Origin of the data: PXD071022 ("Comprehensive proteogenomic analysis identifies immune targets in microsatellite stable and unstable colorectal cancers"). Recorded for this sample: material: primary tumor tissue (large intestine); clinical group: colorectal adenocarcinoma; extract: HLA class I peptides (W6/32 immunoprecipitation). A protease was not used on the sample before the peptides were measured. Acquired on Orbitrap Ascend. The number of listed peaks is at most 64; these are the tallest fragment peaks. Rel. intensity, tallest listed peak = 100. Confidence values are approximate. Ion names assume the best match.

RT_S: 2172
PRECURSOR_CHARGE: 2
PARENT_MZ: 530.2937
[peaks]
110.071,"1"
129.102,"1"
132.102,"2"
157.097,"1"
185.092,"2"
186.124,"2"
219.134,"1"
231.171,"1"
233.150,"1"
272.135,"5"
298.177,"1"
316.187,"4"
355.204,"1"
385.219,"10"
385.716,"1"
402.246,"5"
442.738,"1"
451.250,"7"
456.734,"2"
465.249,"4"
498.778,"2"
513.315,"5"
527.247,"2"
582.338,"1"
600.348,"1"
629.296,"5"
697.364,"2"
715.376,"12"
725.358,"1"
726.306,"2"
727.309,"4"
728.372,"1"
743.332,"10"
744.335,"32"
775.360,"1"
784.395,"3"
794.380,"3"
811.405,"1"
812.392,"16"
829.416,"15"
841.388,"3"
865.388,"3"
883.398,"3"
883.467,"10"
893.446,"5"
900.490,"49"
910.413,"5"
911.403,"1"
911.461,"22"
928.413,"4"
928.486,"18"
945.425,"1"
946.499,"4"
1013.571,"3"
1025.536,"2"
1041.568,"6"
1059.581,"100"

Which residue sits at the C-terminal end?
That is leucine or isoleucine (L/I).

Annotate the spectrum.
132.102 [y(1) +L], 231.171 [y(2) +V], 272.135 [b(2) +RD], 385.219 [b(3) +I], 513.315 [b(4) +K], 600.348 [b(5) +S], 715.376 [b(6) +D], 829.416 [b(7) +N], 928.486 [b(8) +V], 582.338 [b(5)-H2O], 697.364 [b(6)-H2O], 811.405 [b(7)-H2O], 812.392 [b(7)-NH3], 911.461 [b(8)-NH3], 900.490 [a(8)], 1059.581 [precursor]

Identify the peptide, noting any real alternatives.
RDIKSDNVL
Confidence in the match: secure

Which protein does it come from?
Serine/threonine-protein kinase PAK 2 (PAK2, Q13177), residues 367 to 375.

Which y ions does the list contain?
y1 and y2.

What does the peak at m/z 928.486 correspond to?
At m/z 928.486 the ion is b(8), which denotes the first 8 residues (RDIKSDNV), charge 1+.